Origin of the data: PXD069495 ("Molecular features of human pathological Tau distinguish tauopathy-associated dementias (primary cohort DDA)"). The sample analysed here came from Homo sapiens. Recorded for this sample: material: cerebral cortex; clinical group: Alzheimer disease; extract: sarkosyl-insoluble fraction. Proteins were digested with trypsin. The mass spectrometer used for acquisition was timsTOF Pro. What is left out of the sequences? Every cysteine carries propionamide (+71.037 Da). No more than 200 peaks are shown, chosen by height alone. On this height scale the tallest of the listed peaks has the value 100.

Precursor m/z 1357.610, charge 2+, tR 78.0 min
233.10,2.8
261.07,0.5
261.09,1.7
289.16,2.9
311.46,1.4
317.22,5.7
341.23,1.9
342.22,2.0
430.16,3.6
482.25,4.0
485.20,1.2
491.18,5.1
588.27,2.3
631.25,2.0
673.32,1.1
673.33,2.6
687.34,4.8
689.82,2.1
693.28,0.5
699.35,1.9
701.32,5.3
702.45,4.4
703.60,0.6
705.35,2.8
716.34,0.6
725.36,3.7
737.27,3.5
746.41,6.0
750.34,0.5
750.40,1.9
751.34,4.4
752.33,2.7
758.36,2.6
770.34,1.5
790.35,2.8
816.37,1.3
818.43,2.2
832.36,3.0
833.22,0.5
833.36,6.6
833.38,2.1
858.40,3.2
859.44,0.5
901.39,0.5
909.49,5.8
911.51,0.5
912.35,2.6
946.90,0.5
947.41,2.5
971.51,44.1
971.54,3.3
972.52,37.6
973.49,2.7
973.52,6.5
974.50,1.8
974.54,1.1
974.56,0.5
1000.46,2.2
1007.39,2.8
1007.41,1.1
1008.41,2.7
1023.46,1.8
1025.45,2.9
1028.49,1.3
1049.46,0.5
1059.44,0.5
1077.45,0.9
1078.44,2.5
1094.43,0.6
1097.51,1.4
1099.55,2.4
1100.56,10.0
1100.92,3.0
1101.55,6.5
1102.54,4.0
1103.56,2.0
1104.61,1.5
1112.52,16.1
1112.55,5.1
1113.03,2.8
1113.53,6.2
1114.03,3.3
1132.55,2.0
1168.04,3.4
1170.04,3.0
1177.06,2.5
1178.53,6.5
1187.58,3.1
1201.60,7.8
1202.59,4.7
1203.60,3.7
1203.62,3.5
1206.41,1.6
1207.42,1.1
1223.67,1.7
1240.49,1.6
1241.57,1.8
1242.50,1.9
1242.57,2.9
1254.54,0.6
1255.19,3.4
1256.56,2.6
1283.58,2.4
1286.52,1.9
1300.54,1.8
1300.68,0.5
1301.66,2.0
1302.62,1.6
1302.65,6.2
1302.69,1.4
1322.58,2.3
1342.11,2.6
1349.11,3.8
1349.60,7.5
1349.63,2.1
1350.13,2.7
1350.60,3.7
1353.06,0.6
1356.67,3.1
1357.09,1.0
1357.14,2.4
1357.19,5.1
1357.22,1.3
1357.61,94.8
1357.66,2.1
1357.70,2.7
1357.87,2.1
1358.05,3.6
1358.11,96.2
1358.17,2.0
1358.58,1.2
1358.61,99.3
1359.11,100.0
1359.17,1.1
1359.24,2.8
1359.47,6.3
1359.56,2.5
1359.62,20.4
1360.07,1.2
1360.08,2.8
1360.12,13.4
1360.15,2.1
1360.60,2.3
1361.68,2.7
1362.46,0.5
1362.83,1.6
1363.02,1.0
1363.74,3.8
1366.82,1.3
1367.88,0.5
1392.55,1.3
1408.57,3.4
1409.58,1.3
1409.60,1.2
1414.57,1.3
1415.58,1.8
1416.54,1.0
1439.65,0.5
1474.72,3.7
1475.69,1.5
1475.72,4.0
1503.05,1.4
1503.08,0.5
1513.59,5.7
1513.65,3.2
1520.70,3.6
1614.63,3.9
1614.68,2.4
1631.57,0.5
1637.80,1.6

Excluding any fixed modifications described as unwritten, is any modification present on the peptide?
Modifications to report: none.

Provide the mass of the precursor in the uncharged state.
The expression (m/z − 1.00728) × 2 evaluates to 2713.205 Da.

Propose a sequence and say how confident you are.
1) MTEEPLMCAYCVTEPGAGSDVAGIK - 99%

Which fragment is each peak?
317.22 -> y3+; 746.41 -> y8+; 971.51 -> y11+; 1100.56 -> y12+; 1201.60 -> y13+; 1300.68 -> y14+; 1474.72 -> y15+; 1637.80 -> y16+; 1112.52 -> y21++; 1177.06 -> y22++; 1241.57 -> y23++; 233.10 -> b2+; 491.18 -> b4+; 701.32 -> b6+; 832.36 -> b7+; 1077.45 -> b9+; 1240.49 -> b10+; 1414.57 -> b11+; 1513.65 -> b12+; 1614.68 -> b13+; 1168.04 -> y22-H2O++; 1283.58 -> y24-NH3++; 1059.44 -> b9-H2O+; 1349.11 -> p-NH3++; 1357.61 -> p++; 485.20 -> internal PGAGSD; 972.52 -> y11+ isotope; 973.52 -> y11+ 2nd isotope; 1101.55 -> y12+ isotope; 1113.03 -> y21++ isotope; 1113.53 -> y21++ 2nd isotope; 1114.03 -> y21++ 3rd isotope; 1415.58 -> b11+ isotope; 1475.72 -> y15+ isotope

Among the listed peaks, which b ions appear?
b2, b4, b6, b7, b9, b10, b11, b12 and b13.

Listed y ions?
y3, y8, y11, y12, y13, y14, y15, y16, y21, y22 and y23.